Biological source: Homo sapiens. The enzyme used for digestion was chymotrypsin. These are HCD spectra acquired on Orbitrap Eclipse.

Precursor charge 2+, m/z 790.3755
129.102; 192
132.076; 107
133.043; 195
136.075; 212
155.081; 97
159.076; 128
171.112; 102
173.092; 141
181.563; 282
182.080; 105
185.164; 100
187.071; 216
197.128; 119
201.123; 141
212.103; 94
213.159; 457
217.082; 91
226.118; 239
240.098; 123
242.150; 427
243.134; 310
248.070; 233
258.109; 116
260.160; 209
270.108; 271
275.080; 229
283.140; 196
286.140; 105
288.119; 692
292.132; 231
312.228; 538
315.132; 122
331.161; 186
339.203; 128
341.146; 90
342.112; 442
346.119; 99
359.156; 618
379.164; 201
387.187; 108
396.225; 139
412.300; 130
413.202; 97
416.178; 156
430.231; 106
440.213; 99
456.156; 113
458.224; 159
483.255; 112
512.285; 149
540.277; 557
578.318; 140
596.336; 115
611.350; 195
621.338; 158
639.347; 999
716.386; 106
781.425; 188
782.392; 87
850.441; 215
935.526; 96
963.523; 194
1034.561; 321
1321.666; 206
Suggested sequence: ATDAVGPQLSLANC[+57.0215]Y, confident, 99%
Chemical formula: C67H106N18O24S
Calculated mass: 1578.7348 Da
Explained intensity: 32%
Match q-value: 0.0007
Organism: Homo sapiens
Observed mass: 1578.736 Da
Specificity: one end was not made by the enzyme
Fragment matches: imm. C(cam) at 133.043, imm. Y at 136.075, b2-H2O at 155.081, b2 at 173.092, y1 at 182.080, b3-H2O at 270.108, int GPQ at 283.140, int DAV at 286.140, b3 at 288.119, a4 at 331.161, int PQL at 339.203, b4-H2O at 341.146, y2 at 342.112, int ANC[+57.0215] at 346.119, b4 at 359.156, int TDAV at 387.187, int GPQL at 396.225, a5 at 430.231, b5-H2O at 440.213, y3 at 456.156, b5 at 458.224